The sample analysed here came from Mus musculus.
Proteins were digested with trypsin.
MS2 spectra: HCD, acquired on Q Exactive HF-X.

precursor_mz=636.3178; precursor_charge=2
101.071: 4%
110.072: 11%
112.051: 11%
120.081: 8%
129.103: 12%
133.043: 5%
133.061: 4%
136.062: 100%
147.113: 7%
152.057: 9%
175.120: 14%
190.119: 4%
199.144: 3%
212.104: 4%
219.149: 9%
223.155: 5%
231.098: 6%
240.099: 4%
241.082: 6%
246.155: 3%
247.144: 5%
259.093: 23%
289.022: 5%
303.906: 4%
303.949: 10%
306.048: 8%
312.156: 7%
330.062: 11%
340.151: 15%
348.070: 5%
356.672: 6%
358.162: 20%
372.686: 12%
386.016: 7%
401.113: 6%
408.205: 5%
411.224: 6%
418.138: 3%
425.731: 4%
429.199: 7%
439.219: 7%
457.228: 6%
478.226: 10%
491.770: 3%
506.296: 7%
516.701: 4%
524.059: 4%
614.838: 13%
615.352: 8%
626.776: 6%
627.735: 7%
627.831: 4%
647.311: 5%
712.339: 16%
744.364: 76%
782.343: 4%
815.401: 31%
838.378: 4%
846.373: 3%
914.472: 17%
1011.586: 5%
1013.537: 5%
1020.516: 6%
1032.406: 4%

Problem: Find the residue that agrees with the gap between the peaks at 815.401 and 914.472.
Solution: The spacing comes out at 99.071. That corresponds to valine (V), residue mass 99.068.

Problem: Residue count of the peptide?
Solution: Its length is 13 residues.

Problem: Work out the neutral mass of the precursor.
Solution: Using (m/z − 1.00728) × 2, the mass is 1270.621 Da.

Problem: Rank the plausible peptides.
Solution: EEVVAPGGAGTER (0.99)

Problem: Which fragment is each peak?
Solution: 744.364 [y8], 815.401 [y9], 259.093 [b2], 358.162 [b3], 914.472 [y10], 340.151 [b3-H2O], 175.120 [y1], 372.686 [y8++], 439.219 [b4-H2O], 231.098 [a2], 457.228 [b4], 241.082 [b2-H2O], 647.311 [y7], 408.205 [y9++], 1013.537 [y11], 212.104 [internal PGG]

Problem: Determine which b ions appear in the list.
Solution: b2, b3 and b4.